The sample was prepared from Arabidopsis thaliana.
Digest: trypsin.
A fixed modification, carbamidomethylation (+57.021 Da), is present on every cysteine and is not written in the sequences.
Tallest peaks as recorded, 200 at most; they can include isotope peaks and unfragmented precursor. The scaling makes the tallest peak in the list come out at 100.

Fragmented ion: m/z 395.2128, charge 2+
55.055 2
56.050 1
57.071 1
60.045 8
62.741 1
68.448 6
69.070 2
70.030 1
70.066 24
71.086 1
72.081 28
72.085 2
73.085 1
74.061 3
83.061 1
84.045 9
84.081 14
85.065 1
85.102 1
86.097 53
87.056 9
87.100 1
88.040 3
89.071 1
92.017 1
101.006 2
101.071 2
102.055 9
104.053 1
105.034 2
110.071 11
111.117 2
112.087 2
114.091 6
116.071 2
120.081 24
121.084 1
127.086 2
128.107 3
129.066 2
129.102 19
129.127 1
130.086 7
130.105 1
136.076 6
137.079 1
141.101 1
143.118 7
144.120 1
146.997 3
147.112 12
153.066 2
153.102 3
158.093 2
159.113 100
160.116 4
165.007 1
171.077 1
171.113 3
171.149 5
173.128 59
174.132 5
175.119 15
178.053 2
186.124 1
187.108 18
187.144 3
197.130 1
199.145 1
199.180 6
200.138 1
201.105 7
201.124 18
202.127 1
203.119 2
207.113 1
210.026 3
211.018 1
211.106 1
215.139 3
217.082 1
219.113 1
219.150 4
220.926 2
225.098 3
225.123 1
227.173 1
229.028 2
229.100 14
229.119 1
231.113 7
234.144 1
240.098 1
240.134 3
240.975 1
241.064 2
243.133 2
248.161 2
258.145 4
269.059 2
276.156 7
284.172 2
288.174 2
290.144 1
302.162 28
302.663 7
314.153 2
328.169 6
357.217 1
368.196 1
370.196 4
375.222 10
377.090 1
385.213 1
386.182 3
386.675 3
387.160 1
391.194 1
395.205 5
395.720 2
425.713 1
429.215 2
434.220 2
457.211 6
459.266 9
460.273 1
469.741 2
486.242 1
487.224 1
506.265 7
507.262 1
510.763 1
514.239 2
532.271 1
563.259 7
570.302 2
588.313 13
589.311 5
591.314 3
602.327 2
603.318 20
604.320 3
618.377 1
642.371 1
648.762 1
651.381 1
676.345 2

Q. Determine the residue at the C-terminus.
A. Lysine, K.

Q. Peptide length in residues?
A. 7 amino acid residues.

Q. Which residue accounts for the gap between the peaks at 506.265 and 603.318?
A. Between the peaks lies a gap of 97.053, matching proline (P), for which the residue mass is 97.053.

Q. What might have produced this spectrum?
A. SVPMVEK
Chance of being right: 0.99

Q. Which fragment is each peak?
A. 60.045 a1; 70.066 P immonium; 72.081 V immonium; 73.085 V immonium M+1; 84.045 E-H2O immonium; 84.081 K-NH3 immonium; 102.055 E immonium; 104.053 M immonium; 129.102 y1-H2O; 130.086 y1-NH3; 130.105 y1-H2O M+1; 147.112 y1; 159.113 a2; 160.116 a2 M+1; 187.108 b2; 258.145 y2-H2O; 276.156 y2; 302.162 y5^2; 302.663 y5^2 M+1; 328.169 int(VPM); 357.217 y3-H2O; 375.222 y3; 457.211 int(PMVE); 506.265 y4; 603.318 y5; 604.320 y5 M+1